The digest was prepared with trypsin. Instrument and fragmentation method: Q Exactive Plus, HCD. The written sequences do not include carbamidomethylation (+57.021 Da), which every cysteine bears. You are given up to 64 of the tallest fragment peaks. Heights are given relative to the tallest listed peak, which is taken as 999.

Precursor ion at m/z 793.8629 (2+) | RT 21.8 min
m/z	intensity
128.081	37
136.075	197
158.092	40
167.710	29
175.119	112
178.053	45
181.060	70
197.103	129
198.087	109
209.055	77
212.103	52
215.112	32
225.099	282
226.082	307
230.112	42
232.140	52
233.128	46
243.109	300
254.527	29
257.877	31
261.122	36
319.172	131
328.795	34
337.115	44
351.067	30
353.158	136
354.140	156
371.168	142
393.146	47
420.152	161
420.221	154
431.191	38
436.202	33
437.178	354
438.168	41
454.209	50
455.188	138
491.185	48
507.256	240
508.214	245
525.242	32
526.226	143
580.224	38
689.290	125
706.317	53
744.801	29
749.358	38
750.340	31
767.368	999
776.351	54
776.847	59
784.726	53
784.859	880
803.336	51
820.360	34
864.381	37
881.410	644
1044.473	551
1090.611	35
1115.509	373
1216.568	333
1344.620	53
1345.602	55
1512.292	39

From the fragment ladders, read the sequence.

Precursor at m/z 793.8629 and 2+, hence neutral mass 1585.711 Da.

From the C-terminus, the y series, with water plus one proton (19.018) as its origin:
y1 175.119: +156.101 = R
y2 232.140: +57.021 = G
y3 319.172: +87.032 = S
y4 420.221: +101.049 = T
y5 507.256: +87.035 = S
y7 767.368: +260.112 = a mass that would fit L/I + M(+15.99), or P + Y
y8 881.410: +114.042 = N
y9 1044.473: +163.063 = Y
y10 1115.509: +71.036 = A
y11 1216.568: +101.059 = T
y12 1344.620: +128.052 = Q
Delta (MH+ - last y): 242.10 = a mass that would fit N + Q

From the N-terminus, the b series, with one proton (1.007) as its origin:
b2 243.109: +242.102 = a mass that would fit N + Q
b3 371.168: +128.059 = Q
b? 706.317: +335.149 = a gap of unknown composition
b? 820.360: +114.043 = N

Putting the steps together: [242.102 Da]QTAYN[260.112 Da]STSGR. This is not a full sequence.

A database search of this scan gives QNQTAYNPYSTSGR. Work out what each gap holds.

QN accounts for the 242.102 gap (calc. 242.102).
PY accounts for the 260.112 gap (calc. 260.116).
The whole peptide comes to 1585.712 Da, against 1585.711 measured.

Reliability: secure
Fragment assignments:
136.075 imm Y
158.092 y1-NH3
175.119 y1
212.103 int(NP)
215.112 a2
225.099 b2-H2O
226.082 b2-NH3
230.112 int(QT)
232.140 y2
233.128 int(PY-CO)
243.109 b2
261.122 int(PY)
319.172 y3
353.158 b3-H2O
354.140 b3-NH3
371.168 b3
420.221 y4
454.209 b4-H2O
455.188 b4-NH3
507.256 y5
525.242 b5-H2O
526.226 b5-NH3
689.290 b6-NH3
706.317 b6
749.358 y7-H2O
750.340 y7-NH3
767.368 y7
784.859 p-H2O 2+
803.336 b7-NH3
820.360 b7
864.381 y8-NH3
881.410 y8
1044.473 y9
1115.509 y10
1216.568 y11
1344.620 y12